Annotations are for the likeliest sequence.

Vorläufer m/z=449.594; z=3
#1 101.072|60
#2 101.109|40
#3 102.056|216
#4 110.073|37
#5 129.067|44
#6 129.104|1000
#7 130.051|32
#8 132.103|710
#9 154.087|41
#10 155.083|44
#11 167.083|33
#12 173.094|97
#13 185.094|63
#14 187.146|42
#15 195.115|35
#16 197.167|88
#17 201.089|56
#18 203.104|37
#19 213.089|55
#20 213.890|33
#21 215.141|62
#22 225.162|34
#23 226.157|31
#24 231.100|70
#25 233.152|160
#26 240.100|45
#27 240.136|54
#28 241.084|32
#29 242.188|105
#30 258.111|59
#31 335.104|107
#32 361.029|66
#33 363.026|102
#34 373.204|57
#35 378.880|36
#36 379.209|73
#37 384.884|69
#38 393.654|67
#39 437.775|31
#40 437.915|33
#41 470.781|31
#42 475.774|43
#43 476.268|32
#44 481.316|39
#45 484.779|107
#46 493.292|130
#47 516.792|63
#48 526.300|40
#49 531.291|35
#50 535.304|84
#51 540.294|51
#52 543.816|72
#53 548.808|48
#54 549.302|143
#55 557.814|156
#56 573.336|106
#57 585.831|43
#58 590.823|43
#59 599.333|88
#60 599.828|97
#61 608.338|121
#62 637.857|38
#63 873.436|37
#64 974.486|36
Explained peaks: 132.103 -> y1; 233.152 -> y2; 242.188 -> b2; 493.292 -> b8++; 557.814 -> b9++; 608.338 -> b10++; 215.141 -> y2-H2O; 225.162 -> b2-NH3; 481.316 -> b4-H2O; 484.779 -> b8-NH3++; 548.808 -> b9-H2O++; 549.302 -> b9-NH3++; 599.333 -> b10-H2O++; 599.828 -> b10-NH3++; 101.109 -> a1; 101.072 -> imm(Q); 102.056 -> imm(E)
Call: KLKEKTEQETL
How sure: 90%
Formula: C58H103N15O21
Monoisotopic mass: 1345.7453 Da
Bonds covered: 4 of 10
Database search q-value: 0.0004
Protein: Sperm-associated antigen 5 (SPAG5, Q96R06)
Protein's organism: Homo sapiens
Order taken from the database: K1-L2, K3-Q8

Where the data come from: The sample material stems from Homo sapiens. Conditions of this sample: strain: HAP1; material: cultured cells; extract: HLA class I immunopeptides (W6/32 immunoprecipitation). Digestion: none; peptides measured without protease treatment. The spectra come from Q Exactive HF, and fragmentation was by HCD.